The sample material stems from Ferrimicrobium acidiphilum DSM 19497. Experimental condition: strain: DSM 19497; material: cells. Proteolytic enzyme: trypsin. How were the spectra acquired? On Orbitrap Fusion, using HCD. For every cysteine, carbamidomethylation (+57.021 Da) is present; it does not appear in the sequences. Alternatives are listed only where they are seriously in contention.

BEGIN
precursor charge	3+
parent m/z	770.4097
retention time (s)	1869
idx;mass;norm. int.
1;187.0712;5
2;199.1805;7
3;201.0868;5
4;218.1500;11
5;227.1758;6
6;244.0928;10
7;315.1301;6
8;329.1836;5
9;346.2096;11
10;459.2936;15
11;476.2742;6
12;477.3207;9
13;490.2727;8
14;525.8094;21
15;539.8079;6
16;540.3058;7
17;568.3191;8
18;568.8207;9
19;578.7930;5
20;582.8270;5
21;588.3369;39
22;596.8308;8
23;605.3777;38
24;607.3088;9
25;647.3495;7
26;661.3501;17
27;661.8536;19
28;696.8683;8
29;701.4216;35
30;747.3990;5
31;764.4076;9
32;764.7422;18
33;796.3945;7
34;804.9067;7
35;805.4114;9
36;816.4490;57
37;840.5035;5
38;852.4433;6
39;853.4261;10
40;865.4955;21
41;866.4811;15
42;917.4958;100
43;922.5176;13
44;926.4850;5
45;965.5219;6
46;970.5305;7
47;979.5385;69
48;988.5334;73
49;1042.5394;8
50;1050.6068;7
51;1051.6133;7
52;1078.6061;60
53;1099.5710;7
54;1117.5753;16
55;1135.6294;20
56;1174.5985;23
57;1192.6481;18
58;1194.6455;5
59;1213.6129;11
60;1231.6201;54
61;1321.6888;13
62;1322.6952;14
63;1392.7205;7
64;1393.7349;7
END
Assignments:
y8 917.4958
y9 988.5334
b9 979.5385
b10 1078.6061
y7 816.4490
y12 1231.6201
y5 588.3369
b5 605.3777
y6 701.4216
y11 1174.5985
b7 865.4955
b11 1135.6294
b13²⁺ iso1 661.8536
prec-NH3³⁺ 764.7422
b12 1192.6481
b13²⁺ 661.3501
y10 1117.5753
y4 459.2936
b13 iso1 1322.6952
b13 1321.6888
b8 922.5176
y3 346.2096
y12-H2O 1213.6129
y2 218.1500
int(GGQ[+0.9840]) 244.0928
b11²⁺ iso1 568.8207
b16²⁺ iso1 805.4114
y12-H2O²⁺ 607.3088
b4 477.3207
prec-H2O³⁺ 764.4076
b9²⁺ 490.2727
b14²⁺ 696.8683
b11²⁺ 568.3191
b12²⁺ 596.8308
b14 iso1 1393.7349
a10 iso1 1051.6133
y10-H2O 1099.5710
a2 199.1805
b16-NH3²⁺ 796.3945
a10 1050.6068
b10²⁺ iso1 540.3058
b14 1392.7205
y9-H2O 970.5305
b16²⁺ 804.9067
b2 227.1758
b10²⁺ 539.8079
b17-H2O²⁺ 852.4433
int(GGQ[+0.9840]A) 315.1301
b15²⁺ 747.3990
y3-NH3 329.1836
y11-H2O²⁺ 578.7930
int(GQ[+0.9840]) 187.0712
int(Q[+0.9840]A) 201.0868
Proposed peptides:
- ILLHQPYGGVGGQ[+0.9840]ATDIELQAK (very high)
Molecular formula: C103H165N27O33
Precursor error: +0.4 ppm
Share of listed intensity explained: 91%
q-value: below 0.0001